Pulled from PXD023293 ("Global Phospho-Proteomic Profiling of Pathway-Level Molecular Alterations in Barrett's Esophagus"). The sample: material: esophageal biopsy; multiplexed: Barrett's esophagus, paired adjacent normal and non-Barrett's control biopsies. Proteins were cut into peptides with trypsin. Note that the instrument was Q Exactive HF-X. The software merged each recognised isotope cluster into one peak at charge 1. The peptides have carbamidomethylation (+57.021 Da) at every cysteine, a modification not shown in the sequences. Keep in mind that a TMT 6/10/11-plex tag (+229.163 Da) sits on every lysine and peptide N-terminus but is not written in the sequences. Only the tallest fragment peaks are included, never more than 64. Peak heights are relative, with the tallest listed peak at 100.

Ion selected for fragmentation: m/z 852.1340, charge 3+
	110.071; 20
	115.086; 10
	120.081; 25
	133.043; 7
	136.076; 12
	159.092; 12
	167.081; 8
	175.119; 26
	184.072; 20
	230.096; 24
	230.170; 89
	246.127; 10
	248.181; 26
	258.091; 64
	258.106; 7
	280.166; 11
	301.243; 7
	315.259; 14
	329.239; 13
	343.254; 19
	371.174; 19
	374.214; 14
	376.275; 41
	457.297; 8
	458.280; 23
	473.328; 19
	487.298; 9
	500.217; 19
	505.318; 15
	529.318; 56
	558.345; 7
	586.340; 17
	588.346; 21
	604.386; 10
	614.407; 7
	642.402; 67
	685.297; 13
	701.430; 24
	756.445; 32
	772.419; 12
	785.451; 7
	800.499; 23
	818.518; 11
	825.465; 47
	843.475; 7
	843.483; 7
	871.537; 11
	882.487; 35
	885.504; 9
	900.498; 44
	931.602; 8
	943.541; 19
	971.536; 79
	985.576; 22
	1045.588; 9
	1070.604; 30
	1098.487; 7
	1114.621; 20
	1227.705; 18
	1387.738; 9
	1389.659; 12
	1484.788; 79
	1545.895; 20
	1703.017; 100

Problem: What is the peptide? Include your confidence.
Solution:
1. VEAINSGAVPCLENAVITLAQR [99%]

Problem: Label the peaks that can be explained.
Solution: y1 at 175.119 | y3 at 374.214 | y4 at 487.298 | y5 at 588.346 | y6 at 701.430 | y7 at 800.499 | y8 at 871.537 | y9 at 985.576 | y10 at 1114.621 | y11 at 1227.705 | y12 at 1387.738 | y13 at 1484.788 | b1 at 329.239 | b2 at 458.280 | b3 at 529.318 | b4 at 642.402 | b5 at 756.445 | b6 at 843.475 | b7 at 900.498 | b8 at 971.536 | b9 at 1070.604 | b6-H2O at 825.465 | b7-H2O at 882.487 | a1 at 301.243 | a4 at 614.407 | a8 at 943.541 | PC-CO internal at 230.096 | PC internal at 258.091 | PCL internal at 371.174 | PCLE internal at 500.217 | PCLENA internal at 685.297 | C(cam) immonium at 133.043 | cleaved tag at 230.170

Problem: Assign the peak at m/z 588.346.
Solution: The identity of the m/z 588.346 peak is y5: the last 5 residues (TLAQR), charge 1+.

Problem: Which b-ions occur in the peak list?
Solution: b1, b2, b3, b4, b5, b6, b7, b8 and b9.